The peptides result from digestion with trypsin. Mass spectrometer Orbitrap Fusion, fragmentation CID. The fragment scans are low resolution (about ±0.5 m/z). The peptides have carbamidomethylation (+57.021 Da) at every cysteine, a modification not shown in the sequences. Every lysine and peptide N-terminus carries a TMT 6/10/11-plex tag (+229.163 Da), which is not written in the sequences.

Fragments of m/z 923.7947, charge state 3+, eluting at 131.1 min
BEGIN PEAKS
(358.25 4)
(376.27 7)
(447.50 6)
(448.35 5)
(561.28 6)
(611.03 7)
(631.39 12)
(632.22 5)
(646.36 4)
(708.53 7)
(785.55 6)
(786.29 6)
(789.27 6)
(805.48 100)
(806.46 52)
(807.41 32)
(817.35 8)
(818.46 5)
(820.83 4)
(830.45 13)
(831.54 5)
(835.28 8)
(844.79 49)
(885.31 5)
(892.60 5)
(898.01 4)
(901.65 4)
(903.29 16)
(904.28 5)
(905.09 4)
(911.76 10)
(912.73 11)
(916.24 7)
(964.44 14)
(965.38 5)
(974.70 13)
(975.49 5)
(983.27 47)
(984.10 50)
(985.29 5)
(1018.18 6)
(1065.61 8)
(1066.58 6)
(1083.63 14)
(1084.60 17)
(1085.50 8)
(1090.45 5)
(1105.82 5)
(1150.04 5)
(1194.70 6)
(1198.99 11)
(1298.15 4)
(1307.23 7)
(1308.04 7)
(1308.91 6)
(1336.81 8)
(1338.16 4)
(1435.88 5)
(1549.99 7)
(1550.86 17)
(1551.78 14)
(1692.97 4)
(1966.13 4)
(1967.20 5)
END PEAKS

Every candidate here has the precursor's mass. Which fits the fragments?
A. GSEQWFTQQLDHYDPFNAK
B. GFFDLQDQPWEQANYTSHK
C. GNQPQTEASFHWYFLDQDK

Answer: A

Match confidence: confident, 99%
Marked peaks:
358.25,y1-H2O
376.27,y1
447.50,y2
561.28,y3
611.03,y8++
631.39,b4
632.22,b4 isotope
708.53,y4
805.48,y5
806.46,y5 isotope
817.35,b5
818.46,b5 isotope
835.28,b12-H2O++
903.29,y13++ or y6-NH3
964.44,b6
965.38,b6 isotope
983.27,b14++
1083.63,y7
1198.99,y17++
1549.99,b11